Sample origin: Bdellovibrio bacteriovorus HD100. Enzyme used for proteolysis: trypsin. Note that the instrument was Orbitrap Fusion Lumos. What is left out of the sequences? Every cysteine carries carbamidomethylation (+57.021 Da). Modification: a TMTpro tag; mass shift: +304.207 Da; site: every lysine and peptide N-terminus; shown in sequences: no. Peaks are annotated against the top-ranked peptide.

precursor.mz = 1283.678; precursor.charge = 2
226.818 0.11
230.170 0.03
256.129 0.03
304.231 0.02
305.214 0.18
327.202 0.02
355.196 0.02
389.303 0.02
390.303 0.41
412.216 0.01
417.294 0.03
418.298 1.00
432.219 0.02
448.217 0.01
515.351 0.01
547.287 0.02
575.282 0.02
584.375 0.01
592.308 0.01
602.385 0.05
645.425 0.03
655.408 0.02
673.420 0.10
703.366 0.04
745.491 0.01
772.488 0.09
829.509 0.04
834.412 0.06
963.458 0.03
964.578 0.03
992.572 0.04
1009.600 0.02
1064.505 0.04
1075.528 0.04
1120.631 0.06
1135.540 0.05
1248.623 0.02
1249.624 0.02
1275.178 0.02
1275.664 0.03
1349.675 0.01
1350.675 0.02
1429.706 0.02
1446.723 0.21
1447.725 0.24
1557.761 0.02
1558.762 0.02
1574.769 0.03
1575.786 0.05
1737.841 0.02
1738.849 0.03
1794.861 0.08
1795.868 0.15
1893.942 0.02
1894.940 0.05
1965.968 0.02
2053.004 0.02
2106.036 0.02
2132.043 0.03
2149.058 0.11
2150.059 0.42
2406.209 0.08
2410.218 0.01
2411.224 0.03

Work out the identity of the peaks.
| m/z | ion |
|---|---|
| 432.22 | y3 |
| 703.37 | y6 |
| 834.41 | y7 |
| 963.46 | y8 |
| 1064.51 | y9 |
| 1135.54 | y10 |
| 1248.62 | y11 |
| 1349.68 | y12 |
| 1446.72 | y13 |
| 1574.77 | y14 |
| 1737.84 | y15 |
| 1794.86 | y16 |
| 1893.94 | y17 |
| 2149.06 | y20 |
| 418.30 | b1 |
| 515.35 | b2 |
| 602.39 | b3 |
| 673.42 | b4 |
| 772.49 | b5 |
| 829.51 | b6 |
| 992.57 | b7 |
| 1120.63 | b8 |
| 1429.71 | y13-NH3 |
| 1557.76 | y14-NH3 |
| 2132.04 | y20-NH3 |
| 584.38 | b3-H2O |
| 655.41 | b4-H2O |
| 390.30 | a1 |
| 645.43 | a4 |
| 964.58 | a7 |
| 256.13 | int PSA |
| 355.20 | int PSAV |
| 412.22 | int PSAVG |
| 448.22 | int VGYQ |
| 575.28 | int PSAVGY |
| 305.21 | tag ion |
| 1249.62 | y11 M+1 |
| 1447.73 | y13 M+1 |
| 1558.76 | y14-NH3 M+1 |
| 1738.85 | y15 M+1 |
| 1795.87 | y16 M+1 |
| 1894.94 | y17 M+1 |

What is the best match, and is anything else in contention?
IPSAVGYQPTLATEMGTLQER (very high, 99%)